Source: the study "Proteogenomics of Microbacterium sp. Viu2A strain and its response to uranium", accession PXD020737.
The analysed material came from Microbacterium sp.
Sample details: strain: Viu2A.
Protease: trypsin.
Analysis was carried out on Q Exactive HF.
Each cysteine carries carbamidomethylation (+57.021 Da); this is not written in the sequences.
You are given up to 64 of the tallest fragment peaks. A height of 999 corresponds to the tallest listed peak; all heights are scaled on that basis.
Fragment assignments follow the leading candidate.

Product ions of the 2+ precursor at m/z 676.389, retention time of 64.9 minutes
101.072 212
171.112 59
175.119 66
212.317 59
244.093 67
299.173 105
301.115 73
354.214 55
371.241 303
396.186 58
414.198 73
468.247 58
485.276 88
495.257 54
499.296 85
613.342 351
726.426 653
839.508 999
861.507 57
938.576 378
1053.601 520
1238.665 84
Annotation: imm Q at 101.07, b2 at 171.11, y1 at 175.12, int QD at 244.09, b3 at 299.17, int GQD at 301.12, y3-NH3 at 354.21, y3 at 371.24, b4-H2O at 396.19, b4 at 414.20, b5-H2O at 495.26, y4 at 499.30, y5 at 613.34, y6 at 726.43, y7 at 839.51, y8 at 938.58, y9 at 1053.60
Shortlist:
- LGQDVLLNQPVR (prob. 99%)
Backbone bonds with an ion: 9 of 11
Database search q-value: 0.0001
Order not fixed by the main ion series: L1-G2, P10-V11